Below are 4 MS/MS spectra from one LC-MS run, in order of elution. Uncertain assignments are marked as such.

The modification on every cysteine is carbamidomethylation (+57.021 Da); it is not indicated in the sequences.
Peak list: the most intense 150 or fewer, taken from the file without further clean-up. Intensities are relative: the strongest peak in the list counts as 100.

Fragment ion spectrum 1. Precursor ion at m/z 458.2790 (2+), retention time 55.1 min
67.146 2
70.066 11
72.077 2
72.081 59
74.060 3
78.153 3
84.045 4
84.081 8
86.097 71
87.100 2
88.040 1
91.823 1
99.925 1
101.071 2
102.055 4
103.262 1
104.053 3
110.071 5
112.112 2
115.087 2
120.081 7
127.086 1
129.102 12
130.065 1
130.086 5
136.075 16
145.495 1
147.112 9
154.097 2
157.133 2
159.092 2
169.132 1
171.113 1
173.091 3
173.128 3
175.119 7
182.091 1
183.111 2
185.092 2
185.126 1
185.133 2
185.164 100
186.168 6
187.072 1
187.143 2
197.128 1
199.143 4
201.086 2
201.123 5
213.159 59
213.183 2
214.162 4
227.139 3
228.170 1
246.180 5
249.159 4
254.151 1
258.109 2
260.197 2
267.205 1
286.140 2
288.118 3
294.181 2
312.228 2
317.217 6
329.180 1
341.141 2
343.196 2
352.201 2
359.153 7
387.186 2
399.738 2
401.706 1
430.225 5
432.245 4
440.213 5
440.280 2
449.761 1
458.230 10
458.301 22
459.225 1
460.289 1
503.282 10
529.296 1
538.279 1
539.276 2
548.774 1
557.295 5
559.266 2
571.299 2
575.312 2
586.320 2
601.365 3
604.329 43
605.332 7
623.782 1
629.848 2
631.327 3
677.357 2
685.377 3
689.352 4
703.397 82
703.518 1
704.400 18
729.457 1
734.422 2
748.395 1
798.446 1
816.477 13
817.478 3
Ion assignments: 147.112 -> y_1 +K, 246.180 -> y_2 +V, 317.217 -> y_3 +A, 432.245 -> y_4 +D, 503.282 -> y_5 +A, 604.329 -> y_6 +T, 703.397 -> y_7 +V, 352.201 -> y_7^2, 816.477 -> y_8 +L, 213.159 -> b_2 +VL, 312.228 -> b_3 +V, 129.102 -> y_1-H2O, 130.086 -> y_1-NH3, 228.170 -> y_2-H2O, 586.320 -> y_6-H2O, 343.196 -> y_7-H2O^2, 399.738 -> y_8-H2O^2, 185.164 -> a_2, 449.761 -> prec-NH3^2, 171.113 -> int AV, 173.091 -> int TA, 173.128 -> int VT-CO, 183.111 -> int VT-H2O, 187.072 -> int AD, 201.123 -> int VT, 258.109 -> int ADA, 286.140 -> int DAV, 288.118 -> int TAD, 359.153 -> int TADA, 387.186 -> int VTAD, 72.081 -> imm. V, 74.060 -> imm. T, 84.081 -> imm. K-NH3, 86.097 -> imm. L/I, 88.040 -> imm. D, 87.100 -> imm. L/I 13C, 186.168 -> a_2 13C, 214.162 -> b_2 13C, 605.332 -> y_6 13C, 704.400 -> y_7 13C, 817.478 -> y_8 13C
Rank 1: VLVTADAVK [almost certain]
Formula: C41H74N10O13; Theoretical neutral mass: 914.5437 Da; Explained intensity: 74%; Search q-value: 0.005; Precursor neutral mass: 914.543 Da

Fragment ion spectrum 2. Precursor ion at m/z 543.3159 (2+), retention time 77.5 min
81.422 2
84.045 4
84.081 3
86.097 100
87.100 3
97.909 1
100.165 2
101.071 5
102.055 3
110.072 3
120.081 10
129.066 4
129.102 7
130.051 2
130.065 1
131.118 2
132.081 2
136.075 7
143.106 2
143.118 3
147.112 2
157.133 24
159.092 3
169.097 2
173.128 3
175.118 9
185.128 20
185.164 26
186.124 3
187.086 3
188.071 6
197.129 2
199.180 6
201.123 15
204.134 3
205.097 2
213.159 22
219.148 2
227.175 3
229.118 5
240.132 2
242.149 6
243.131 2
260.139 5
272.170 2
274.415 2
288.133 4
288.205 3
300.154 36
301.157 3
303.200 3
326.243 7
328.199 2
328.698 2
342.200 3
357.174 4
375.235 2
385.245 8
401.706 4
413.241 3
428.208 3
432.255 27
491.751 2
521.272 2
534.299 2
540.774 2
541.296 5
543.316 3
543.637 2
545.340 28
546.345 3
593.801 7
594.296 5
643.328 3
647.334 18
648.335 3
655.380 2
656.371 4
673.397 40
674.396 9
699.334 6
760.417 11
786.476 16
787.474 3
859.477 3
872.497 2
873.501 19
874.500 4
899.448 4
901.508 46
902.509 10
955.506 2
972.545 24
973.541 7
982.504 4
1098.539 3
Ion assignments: 175.118 -> y_1 +R, 288.205 -> y_2 +L, 375.235 -> y_3 +S, 432.255 -> y_4 +G, 545.340 -> y_5 +I, 673.397 -> y_6 +Q, 786.476 -> y_7 +I, 901.508 -> y_8 +D, 972.545 -> y_9 +A, 185.128 -> b_2 +IA, 300.154 -> b_3 +D, 413.241 -> b_4 +I, 541.296 -> b_5 +Q, 656.371 -> y_6-NH3, 328.199 -> y_6-H2O^2, 157.133 -> a_2, 385.245 -> a_4, 543.316 -> prec^2, 173.128 -> int SL-CO, 201.123 -> int SL, 229.118 -> int DI, 242.149 -> int IQ, 357.174 -> int DIQ, 84.045 -> imm. Q-NH3, 86.097 -> imm. L/I, 101.071 -> imm. Q, 87.100 -> imm. L/I 13C, 301.157 -> b_3 13C, 328.698 -> y_6-H2O^2 13C, 546.345 -> y_5 13C, 674.396 -> y_6 13C, 787.474 -> y_7 13C, 902.509 -> y_8 13C, 973.541 -> y_9 13C
Rank 1: IADIQIGSLR [highly likely]
Formula: C47H84N14O15; Theoretical neutral mass: 1084.6241 Da; Explained intensity: 63%; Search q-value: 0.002; Precursor neutral mass: 1084.617 Da

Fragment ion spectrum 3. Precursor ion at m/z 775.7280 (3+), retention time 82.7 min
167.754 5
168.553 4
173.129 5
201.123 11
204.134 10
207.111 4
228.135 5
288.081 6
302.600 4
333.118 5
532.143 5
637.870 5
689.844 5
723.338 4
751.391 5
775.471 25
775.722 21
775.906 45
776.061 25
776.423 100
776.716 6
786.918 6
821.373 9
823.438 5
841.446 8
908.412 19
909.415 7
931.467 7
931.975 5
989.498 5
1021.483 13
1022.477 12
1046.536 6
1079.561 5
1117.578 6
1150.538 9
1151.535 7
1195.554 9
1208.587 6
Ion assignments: no assignments
Rank 1: none found
Precursor neutral mass: 2324.162 Da

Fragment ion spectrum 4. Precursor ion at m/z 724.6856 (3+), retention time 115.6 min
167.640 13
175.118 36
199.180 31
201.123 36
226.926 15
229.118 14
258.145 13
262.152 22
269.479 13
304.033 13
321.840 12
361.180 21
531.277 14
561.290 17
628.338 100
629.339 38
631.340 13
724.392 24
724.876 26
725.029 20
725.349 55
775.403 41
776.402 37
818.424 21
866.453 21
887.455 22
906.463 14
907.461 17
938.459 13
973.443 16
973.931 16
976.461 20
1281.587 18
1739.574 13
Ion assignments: no assignments
Rank 1: unidentified
Precursor neutral mass: 2171.035 Da

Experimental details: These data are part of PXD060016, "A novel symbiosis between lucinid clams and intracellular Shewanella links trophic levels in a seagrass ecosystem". Metaproteomic study of gill tissue from the lucinid clam Loripes orbiculatus collected in intertidal seagrass meadows at two sites, characterising the sulfur-oxidizing symbiont and a novel intracellular Shewanella symbiont. Twenty specimens (10 per site) were analysed. Gill proteins extracted in SDT buffer and digested with trypsin by FASP; 800 ng of peptides separated on a 75 cm C18 column with a 140 min gradient; Q Exactive HF data-dependent top-15 HCD acquisition. Recorded for this sample: organism: Loripes orbiculatus with symbionts (Candidatus Thiodiazotropha taylori, Shewanella sp.); material: gill tissue; setting: intertidal seagrass sediment. The sample was digested using trypsin. Data were collected with HCD fragmentation on Q Exactive HF.